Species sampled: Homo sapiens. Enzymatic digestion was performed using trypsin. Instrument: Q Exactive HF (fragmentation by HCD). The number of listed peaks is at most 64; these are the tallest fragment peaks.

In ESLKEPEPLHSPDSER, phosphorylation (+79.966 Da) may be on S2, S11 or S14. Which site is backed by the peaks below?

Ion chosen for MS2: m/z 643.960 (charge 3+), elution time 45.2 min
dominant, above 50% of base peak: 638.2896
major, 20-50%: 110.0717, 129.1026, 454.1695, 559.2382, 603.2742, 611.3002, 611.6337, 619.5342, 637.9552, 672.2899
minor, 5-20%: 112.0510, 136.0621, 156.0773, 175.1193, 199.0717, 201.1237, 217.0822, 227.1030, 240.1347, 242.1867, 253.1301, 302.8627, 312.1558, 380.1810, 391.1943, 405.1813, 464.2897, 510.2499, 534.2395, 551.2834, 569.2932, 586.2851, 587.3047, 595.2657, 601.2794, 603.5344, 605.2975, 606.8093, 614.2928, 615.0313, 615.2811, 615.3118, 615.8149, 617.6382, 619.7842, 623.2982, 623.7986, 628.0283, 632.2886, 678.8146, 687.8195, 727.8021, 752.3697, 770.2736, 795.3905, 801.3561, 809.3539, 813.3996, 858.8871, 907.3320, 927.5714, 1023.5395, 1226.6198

The modification is placed on S11, which gives ESLKEPEPLHS[Phospho]PDSER. Checked against y3 at 391.1943 and y5 at 603.2742: S11 fits, no fit for S14. The observation of y7^2 at 454.1695, y9^2 at 559.2382 and b5 at 587.3047 is consistent with S11 and inconsistent with S2.

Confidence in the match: 0.99
Ion assignments: 175.12: y1, 391.19: y3, 603.27: y5, 770.27: y6, 907.33: y7, 454.17: y7^2, 559.24: y9^2, 672.29: y11^2, 534.24: y13^3, 217.08: b2, 587.30: b5, 813.40: b7, 1023.54: b9, 809.35: y7-H3PO4, 405.18: y7-H3PO4^2, 510.25: y9-H3PO4^2, 623.30: y11-H3PO4^2, 687.82: y12-H3PO4^2, 727.80: y12-H2O^2, 199.07: b2-H2O, 312.16: b3-H2O, 569.29: b5-H2O, 795.39: b7-H2O, 615.31: b11-H3PO4^2, 611.30: parent-H3PO4^3, 637.96: parent-H2O^3, 638.29: parent-NH3^3, 201.12: int SL, 227.10: int EP, 242.19: int LK, 110.07: immonium H, 611.63: parent-H3PO4^3 13C, 623.80: y11-H3PO4^2 13C